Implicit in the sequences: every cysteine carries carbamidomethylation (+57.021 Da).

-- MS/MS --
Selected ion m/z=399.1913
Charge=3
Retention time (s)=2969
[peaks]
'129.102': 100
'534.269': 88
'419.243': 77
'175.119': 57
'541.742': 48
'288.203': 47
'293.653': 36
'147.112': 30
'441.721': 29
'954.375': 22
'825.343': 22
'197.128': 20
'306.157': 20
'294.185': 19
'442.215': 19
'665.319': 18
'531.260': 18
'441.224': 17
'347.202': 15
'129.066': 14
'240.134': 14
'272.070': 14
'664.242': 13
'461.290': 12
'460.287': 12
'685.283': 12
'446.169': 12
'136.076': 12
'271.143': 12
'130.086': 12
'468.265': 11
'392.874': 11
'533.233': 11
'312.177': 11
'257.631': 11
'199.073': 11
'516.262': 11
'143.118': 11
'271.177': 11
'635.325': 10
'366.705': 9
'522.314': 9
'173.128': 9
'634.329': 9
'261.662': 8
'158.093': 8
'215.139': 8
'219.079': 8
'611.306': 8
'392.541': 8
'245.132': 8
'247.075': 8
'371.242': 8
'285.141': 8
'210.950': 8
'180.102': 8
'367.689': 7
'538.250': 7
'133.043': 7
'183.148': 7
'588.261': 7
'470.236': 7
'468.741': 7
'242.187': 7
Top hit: LKECMDMLR [firm, 99%]
Modifications: only the fixed ones
Elemental formula: C48H86N14O15S3
Precursor error: -3.2 ppm
Bonds covered: 8 of 8
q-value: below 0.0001
Marked peaks:
175.12,y1
288.20,y2
419.24,y3
534.27,y4
825.34,y6
954.38,y7
541.74,y8^2
242.19,b2
531.26,b4
158.09,y1-17
271.18,y2-17
516.26,y4-18
533.23,y8-17^2
446.17,b7-17^2
219.08,MD-28 internal
245.13,ML internal
247.08,MD internal
133.04,imm(C(cam))

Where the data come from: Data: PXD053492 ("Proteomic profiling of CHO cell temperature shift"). Derived from Cricetulus griseus. Sample details: strain: CHO-K1 (monoclonal antibody producing); material: cells; medium: SFM-II; treatment: 37 °C (no shift). Cleaved with trypsin. Fragmentation: HCD; instrument: Orbitrap Eclipse.